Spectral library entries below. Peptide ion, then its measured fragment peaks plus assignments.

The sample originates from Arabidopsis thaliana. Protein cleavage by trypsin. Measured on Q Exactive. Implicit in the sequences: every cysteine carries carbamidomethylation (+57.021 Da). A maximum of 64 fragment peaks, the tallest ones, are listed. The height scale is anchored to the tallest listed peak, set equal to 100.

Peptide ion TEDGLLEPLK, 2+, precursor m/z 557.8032
357.25 / 67 y3+
439.22 / 54
468.28 / 13 y4-H2O+
477.24 / 14
486.30 / 14 y4+
538.29 / 29
599.38 / 24 y5+
685.35 / 49
769.48 / 27 y7+
798.44 / 42
884.51 / 100 y8+
927.49 / 48
1014.52 / 97
ID confidence: 0.99

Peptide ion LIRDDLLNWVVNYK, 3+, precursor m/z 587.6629
407.20 / 15
424.22 / 14 y3+
433.95 / 10
507.35 / 15
523.29 / 34 y4+
551.87 / 17
554.85 / 11
581.99 / 14 precursor-NH3+++
613.33 / 66 b5+
622.35 / 44 y5+
625.08 / 11
662.34 / 12
726.42 / 100 b6+
808.44 / 16 y6+
839.50 / 44 b7+
922.48 / 25 y7+
946.58 / 41
953.54 / 61 b8+
961.51 / 21
1125.79 / 18
ID confidence: 0.99

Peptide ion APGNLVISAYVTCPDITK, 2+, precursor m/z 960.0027
340.16 / 9 b4+
354.20 / 9
382.20 / 8
425.24 / 8
453.24 / 8 b5+
455.91 / 6
464.24 / 5
469.29 / 5
481.28 / 5 int(PGNLV)
535.29 / 16 b6-NH3+
552.31 / 10 b6+
573.32 / 29 y5+
733.36 / 9 y6+
760.25 / 6
823.47 / 7 b9+
834.41 / 23 y7+
1096.55 / 13 y9+
1167.56 / 11 y10+
1254.60 / 45 y11+
1367.69 / 100 y12+
1466.76 / 42 y13+
ID confidence: 0.99